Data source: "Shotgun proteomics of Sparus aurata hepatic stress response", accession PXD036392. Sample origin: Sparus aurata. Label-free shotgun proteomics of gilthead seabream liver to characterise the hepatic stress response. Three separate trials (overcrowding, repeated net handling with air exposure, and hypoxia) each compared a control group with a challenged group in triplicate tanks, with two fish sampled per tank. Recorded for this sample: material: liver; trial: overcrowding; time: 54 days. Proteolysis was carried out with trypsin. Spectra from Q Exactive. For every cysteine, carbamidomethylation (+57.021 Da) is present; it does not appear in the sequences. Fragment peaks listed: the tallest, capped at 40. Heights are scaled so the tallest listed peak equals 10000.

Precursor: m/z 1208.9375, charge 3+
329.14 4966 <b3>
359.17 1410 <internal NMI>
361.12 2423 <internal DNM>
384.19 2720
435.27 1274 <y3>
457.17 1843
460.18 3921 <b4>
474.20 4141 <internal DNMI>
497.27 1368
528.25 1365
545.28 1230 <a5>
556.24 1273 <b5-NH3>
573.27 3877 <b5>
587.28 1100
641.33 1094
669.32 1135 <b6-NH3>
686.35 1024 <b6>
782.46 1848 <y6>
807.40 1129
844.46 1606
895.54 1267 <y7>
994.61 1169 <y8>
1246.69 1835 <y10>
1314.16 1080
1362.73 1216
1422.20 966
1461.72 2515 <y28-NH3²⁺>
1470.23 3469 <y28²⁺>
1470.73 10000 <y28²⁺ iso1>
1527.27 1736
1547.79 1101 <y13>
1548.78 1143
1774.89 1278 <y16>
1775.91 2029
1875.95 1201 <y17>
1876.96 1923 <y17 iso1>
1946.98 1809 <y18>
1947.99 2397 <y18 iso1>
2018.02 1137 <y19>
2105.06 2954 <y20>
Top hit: VDNMIIPSEGFFGISAATGGLADDHDVLSFLLFR
Confidence: 90%
Competing matches: none close
PTMs: none | Formula: C165H250N40O50S | Error: -1.8 ppm | Explained intensity: 75% | Backbone bonds with an ion: 15 of 33 | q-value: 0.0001 | Measured neutral mass: 3623.791 Da | Order not shown by the fragments: V1-N3, P7-I14, G19-L21, A22-D24, H25-D26, S29-L31, L32-R34